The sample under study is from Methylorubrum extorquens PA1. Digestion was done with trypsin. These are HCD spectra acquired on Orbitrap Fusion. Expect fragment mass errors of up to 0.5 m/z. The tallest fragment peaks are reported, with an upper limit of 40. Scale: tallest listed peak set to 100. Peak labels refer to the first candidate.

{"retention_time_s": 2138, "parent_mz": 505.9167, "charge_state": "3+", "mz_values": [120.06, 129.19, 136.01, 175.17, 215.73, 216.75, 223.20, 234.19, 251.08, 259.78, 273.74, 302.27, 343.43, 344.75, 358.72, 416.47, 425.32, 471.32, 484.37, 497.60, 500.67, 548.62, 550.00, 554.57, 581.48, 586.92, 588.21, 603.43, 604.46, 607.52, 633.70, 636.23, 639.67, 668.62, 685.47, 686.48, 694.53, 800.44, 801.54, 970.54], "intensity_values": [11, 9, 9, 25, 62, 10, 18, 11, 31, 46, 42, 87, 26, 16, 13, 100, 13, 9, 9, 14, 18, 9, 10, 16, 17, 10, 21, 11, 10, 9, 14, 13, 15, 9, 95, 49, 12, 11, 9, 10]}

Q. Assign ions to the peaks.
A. 136.01 = immonium Y, 175.17 = y1, 223.20 = a2, 251.08 = b2, 273.74 = b5(2+), 302.27 = b6(2+), 343.43 = y5(2+), 358.72 = b7(2+), 416.47 = b8(2+), 425.32 = y3, 554.57 = y9(2+), 588.21 = y4, 603.43 = b6, 633.70 = y11(2+), 685.47 = y5, 686.48 = y5 isotope, 800.44 = y6, 970.54 = y8

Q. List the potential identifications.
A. HLGTHGLDPYSYR (confidence 0.99)

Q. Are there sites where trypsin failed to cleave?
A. Zero missed sites.

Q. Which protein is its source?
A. MucR family transcriptional regulator (BK022_02285, A0A1S1PA01), residues 94 to 106.

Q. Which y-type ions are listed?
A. y1, y3, y4, y5, y6, y8, y9 and y11.